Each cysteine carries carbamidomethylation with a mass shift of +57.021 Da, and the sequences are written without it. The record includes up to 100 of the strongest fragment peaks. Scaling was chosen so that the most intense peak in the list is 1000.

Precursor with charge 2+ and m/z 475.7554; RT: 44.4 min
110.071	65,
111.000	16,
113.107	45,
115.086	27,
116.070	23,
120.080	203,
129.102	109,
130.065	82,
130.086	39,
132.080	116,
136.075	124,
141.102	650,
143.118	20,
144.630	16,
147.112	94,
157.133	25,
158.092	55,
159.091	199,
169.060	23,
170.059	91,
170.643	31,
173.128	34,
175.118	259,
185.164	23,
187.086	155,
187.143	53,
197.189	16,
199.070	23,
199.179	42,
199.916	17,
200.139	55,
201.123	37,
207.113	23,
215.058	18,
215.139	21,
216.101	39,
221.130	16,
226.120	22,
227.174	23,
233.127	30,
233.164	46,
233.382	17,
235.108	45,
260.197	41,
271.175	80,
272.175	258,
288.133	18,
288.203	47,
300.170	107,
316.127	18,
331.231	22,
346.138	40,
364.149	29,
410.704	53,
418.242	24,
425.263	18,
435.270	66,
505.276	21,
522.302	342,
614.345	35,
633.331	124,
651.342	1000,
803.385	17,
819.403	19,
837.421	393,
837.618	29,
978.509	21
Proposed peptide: LWESFIR
Confidence: very high
Other contenders: -
Formula: C46H67N11O11
Stretches of unproven order: none
Peak identities:
120.08,imm(F)
158.09,y1-NH3
159.09,imm(W)
175.12,y1
207.11,int. SF-CO
235.11,int. SF
271.18,y2-NH3
272.18,a2
288.13,int. WE-CO
288.20,y2
300.17,b2
316.13,int. WE
346.14,int. ESF-H2O
364.15,int. ESF
410.70,y6-NH3++
418.24,y3-NH3
435.27,y3
505.28,y4-NH3
522.30,y4
633.33,y5-H2O
651.34,y5
819.40,y6-H2O
837.42,y6

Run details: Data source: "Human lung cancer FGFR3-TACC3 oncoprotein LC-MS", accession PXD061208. This sample is of Homo sapiens origin. Conditions of this sample: strain: A549; material: cell lysate immunoprecipitate; genotype: FGFR3 overexpression; extract: anti-FLAG immunoprecipitation. Digestion enzyme: trypsin. MS/MS on Orbitrap Exploris 480, fragmentation by HCD.